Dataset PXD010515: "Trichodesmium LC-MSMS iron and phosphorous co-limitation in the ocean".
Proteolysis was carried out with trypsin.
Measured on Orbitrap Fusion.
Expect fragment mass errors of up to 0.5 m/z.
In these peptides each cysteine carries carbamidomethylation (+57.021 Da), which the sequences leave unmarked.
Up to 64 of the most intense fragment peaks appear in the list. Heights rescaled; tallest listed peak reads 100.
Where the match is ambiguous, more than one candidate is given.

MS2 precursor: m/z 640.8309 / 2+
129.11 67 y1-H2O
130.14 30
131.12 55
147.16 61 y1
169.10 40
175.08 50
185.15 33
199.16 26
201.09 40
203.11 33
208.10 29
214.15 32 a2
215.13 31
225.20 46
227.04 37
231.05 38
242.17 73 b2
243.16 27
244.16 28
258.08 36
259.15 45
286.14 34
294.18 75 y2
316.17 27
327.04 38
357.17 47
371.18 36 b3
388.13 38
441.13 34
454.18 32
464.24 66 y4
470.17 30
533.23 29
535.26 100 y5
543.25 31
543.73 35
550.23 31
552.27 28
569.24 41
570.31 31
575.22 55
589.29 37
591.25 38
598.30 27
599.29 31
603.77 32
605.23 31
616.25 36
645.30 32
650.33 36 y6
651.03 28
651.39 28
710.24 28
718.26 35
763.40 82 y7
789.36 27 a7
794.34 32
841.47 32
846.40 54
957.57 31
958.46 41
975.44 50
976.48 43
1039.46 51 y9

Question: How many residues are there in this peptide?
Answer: It has 11 residues.

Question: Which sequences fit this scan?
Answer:
1. LQEM(+15.99)IDAGIFK | high, 99%

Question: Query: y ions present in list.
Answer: y1, y2, y4, y5, y6, y7 and y9.